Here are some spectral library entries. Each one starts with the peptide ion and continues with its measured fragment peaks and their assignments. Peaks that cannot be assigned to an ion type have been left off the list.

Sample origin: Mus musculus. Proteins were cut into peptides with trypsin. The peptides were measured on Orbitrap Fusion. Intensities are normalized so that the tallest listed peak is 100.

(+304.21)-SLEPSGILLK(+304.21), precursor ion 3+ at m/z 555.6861
157.097[5] "int(PS-28)"
167.082[8] "int(PS-18)"
185.092[3] "int(PS)"
224.103[19] "int(PSG-18)"
242.114[6] "int(PSG)"
305.215[9] "cleaved tag"
392.248[21] "b1"
451.321[89] "y1"
477.338[5] "a2"
505.332[21] "b2"
564.406[58] "y2"
606.380[8] "a3"
634.375[100] "b3"
677.489[20] "y3"
790.468[5] "a5"
818.459[11] "b5"
847.486[7] "a6"
857.471[9] "b6-18"
875.481[64] "b6"
988.563[11] "b7"
Match confidence: 99%